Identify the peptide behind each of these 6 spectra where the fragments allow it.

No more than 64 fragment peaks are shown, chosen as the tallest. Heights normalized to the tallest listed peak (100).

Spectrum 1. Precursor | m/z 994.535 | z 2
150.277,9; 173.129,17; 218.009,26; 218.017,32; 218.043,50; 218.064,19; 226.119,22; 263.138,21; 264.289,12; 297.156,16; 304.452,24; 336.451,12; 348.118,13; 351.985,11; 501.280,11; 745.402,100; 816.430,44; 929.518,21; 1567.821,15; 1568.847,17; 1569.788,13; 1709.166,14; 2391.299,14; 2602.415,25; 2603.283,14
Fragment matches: none made
Likeliest peptide: no confident match

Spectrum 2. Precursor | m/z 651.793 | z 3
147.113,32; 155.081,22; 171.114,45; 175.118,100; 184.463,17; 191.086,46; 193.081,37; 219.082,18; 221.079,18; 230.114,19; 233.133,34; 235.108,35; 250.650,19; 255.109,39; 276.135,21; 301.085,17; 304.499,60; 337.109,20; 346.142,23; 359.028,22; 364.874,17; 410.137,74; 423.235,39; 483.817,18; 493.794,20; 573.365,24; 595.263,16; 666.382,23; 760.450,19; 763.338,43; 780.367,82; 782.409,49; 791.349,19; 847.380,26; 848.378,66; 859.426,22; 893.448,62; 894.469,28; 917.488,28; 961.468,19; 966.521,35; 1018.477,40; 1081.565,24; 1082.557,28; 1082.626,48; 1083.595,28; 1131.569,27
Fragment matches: none made
Likeliest peptide: unidentified

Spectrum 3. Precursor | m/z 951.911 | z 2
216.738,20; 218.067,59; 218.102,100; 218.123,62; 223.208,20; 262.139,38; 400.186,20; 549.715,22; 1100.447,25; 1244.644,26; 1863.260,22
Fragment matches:
262.139,y2
Likeliest peptide: EMEAELNSTM[Oxidation]KTMEDK, probability 30% or EM[Oxidation]EAELNSTMKTMEDK, probability 15% or EMEAELNSTMKTM[Oxidation]EDK, probability 10% or something else, probability 45%
The doubt is over which residue is modified.

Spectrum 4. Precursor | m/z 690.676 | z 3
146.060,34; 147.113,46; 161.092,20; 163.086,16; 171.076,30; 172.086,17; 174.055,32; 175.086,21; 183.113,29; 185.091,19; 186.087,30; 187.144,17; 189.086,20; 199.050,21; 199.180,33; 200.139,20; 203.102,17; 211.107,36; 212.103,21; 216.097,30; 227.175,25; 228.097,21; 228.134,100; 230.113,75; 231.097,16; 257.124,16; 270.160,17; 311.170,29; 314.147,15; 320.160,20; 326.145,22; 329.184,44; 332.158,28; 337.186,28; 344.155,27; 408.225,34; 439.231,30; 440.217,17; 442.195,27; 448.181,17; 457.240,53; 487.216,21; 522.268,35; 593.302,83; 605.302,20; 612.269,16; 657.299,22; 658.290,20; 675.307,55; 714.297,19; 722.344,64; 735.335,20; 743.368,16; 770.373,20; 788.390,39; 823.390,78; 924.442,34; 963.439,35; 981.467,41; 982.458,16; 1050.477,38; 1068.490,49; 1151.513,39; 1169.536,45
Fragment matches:
147.113,y1
982.458,y8
605.302,y16+++
257.124,b2
457.240,b4
675.307,b6
788.390,b7
439.231,b4-H2O
440.217,b4-NH3
657.299,b6-H2O
658.290,b6-NH3
770.373,b7-H2O
Likeliest peptide: QQTVM[+15.9949]AIATKIALQM[+15.9949]NC[+45.9877]K, probability 90%

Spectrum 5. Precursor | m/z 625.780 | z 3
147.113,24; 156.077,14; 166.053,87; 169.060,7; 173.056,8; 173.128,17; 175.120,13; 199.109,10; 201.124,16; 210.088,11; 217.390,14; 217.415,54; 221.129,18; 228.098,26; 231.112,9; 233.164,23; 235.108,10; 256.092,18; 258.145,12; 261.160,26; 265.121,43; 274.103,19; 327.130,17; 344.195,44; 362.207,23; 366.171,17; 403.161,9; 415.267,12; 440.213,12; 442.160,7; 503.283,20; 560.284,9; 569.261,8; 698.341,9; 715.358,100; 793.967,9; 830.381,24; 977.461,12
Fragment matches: none made
Likeliest peptide: none found

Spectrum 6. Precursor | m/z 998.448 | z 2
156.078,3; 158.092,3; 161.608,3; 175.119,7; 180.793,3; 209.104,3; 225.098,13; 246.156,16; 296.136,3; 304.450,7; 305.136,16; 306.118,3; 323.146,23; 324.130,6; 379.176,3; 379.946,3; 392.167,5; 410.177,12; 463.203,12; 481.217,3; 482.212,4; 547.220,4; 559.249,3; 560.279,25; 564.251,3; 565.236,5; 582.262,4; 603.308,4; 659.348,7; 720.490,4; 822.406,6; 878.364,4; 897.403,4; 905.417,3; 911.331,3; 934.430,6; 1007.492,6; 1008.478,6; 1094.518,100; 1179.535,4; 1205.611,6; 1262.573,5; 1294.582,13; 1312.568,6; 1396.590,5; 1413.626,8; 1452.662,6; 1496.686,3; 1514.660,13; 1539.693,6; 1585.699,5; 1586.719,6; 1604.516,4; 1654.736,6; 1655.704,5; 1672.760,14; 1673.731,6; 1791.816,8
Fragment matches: none made
Likeliest peptide: unassigned

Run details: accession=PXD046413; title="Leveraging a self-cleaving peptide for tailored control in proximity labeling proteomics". Biological source: Homo sapiens. Enzymatic digestion was performed using trypsin. Analysis was carried out on Q Exactive HF. Fragments with a clear isotope pattern were recalculated as singly charged ions.